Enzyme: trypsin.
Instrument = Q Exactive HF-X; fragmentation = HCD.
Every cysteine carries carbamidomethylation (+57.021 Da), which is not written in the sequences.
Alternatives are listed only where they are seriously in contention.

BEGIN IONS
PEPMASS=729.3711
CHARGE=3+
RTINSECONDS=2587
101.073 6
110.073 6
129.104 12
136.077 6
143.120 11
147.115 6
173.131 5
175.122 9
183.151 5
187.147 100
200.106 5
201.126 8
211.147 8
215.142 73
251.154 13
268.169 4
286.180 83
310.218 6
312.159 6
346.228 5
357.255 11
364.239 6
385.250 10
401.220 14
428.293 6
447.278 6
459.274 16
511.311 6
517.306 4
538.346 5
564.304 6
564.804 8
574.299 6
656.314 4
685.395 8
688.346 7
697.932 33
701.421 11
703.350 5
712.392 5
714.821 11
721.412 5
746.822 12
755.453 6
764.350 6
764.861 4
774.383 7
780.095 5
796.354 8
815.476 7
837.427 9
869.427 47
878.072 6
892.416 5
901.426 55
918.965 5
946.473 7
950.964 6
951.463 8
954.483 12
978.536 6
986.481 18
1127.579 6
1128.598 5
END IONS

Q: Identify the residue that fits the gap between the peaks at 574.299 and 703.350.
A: Here the gap is 129.051, a match for glutamate (E) with its residue mass of 129.043.

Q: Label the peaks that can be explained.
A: y1 175.122 | y4 459.274 | y5 574.299 | y6 703.350 | y7 774.383 | y9 946.473 | y13 2+ 746.822 | y14 2+ 796.354 | y16 2+ 901.426 | y17 2+ 950.964 | y18 2+ 986.481 | b2 215.142 | b3 286.180 | b4 385.250 | y13-CH4SO 2+ 714.821 | y16-CH4SO 2+ 869.427 | y16-H2O 2+ 892.416 | y17-CH4SO 2+ 918.965 | y18-CH4SO 2+ 954.483 | b3-H2O 268.169 | a2 187.147 | a4 357.255 | int PI-CO 183.151 | int PI 211.147 | int VPI 310.218 | int PIVH 447.278 | imm(H) 110.073 | y17 2+ isotope 951.463

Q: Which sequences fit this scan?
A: TLAVPIVHM(ox)M(ox)DTAAEDGNIR (99%)

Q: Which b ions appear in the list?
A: b2, b3 and b4.